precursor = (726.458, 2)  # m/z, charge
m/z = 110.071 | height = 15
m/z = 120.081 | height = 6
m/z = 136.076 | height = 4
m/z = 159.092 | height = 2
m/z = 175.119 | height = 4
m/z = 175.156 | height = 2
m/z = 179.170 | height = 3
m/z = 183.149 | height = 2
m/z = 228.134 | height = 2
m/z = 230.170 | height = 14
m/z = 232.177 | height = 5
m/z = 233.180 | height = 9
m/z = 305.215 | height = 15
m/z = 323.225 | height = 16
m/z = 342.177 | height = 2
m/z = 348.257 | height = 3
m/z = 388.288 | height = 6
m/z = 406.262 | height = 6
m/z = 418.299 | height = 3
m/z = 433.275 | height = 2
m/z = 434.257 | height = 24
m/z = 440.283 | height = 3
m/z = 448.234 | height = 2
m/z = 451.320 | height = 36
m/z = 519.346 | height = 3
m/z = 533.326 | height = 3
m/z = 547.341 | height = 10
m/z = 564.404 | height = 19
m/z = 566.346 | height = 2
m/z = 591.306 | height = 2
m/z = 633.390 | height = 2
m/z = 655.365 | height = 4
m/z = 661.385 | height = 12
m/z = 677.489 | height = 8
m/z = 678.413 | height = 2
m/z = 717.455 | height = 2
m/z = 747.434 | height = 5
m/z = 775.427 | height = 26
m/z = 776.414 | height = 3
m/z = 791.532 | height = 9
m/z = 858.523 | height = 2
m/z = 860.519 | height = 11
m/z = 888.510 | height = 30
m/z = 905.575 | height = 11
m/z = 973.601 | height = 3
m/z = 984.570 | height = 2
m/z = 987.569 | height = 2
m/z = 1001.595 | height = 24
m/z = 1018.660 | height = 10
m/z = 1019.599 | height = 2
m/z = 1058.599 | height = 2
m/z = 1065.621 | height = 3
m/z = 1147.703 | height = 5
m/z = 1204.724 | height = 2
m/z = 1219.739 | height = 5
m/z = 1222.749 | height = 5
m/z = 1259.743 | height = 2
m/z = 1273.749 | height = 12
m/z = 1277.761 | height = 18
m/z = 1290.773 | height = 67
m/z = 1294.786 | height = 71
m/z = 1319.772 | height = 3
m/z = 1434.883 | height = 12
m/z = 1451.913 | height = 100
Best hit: (+304.21)-EINNIIK(+304.21) [0.45]; (+304.21)-EINNLLK(+304.21) [0.45]; (+304.21)-ELNNLLK(+304.21) [0.05]
These differ only by I and L, which have the same mass.
Observed mass: 1450.901 Da
Peak assignments, taking the likeliest candidate: 451.320 (y1), 564.404 (y2), 677.489 (y3), 791.532 (y4), 905.575 (y5), 1018.660 (y6), 434.257 (b1), 547.341 (b2), 661.385 (b3), 775.427 (b4), 888.510 (b5), 1001.595 (b6), 984.570 (b6-NH3), 406.262 (a1), 519.346 (a2), 633.390 (a3), 747.434 (a4), 860.519 (a5), 973.601 (a6), 717.455 (precursor-H2O++), 1451.913 (precursor), 342.177 (internal INN), 305.215 (whole tag)

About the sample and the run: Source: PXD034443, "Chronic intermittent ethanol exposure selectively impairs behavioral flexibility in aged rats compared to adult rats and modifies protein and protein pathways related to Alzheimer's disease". Taxonomy: Rattus norvegicus. Sample conditions: material: hippocampus; time: aged (70 weeks old at start); tmt mix: ethanol gavage and water gavage rats; fraction: 9. Digest: trypsin. Measurements were performed with Q Exactive HF as the instrument.